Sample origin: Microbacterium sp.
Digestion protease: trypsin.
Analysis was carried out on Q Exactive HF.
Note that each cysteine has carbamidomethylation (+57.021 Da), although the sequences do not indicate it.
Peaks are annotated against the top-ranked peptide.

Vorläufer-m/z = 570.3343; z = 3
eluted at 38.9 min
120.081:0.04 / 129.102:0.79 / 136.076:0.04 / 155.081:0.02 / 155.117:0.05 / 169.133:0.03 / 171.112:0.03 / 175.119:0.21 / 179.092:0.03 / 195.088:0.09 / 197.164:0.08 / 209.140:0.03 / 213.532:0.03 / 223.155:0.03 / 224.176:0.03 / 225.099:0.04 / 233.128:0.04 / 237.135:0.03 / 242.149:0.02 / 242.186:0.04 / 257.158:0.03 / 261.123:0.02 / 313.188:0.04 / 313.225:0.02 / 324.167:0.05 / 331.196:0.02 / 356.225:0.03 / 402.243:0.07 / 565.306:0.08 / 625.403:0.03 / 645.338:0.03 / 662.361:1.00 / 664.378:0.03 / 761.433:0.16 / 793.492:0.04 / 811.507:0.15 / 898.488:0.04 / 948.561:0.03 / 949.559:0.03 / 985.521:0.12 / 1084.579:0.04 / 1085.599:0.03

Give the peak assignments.
y1 +R at 175.119, y4 +GAV at 402.243, y5 +Y at 565.306, y6 +P at 662.361, y7 +V at 761.433, y8 +H at 898.488, y9 +S at 985.521, y10 +V at 1084.579, b2 +KL at 242.186, b3 +A at 313.225, b7 at 625.403, b9 +VS at 811.507, b10 +H at 948.561, y2-NH3 at 257.158, y6-NH3 at 645.338, b2-H2O at 224.176, b9-H2O at 793.492, int GL at 171.112, int HV-CO at 209.140, int SH at 225.099, int PY-CO at 233.128, int HV at 237.135, int AGL at 242.149, int PY at 261.123, int AAGL at 313.188, int VSH at 324.167, immonium Y at 136.076, b10 13C at 949.559

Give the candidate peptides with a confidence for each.
KLAAAGLVSHVPYGAVR (confidence 99%)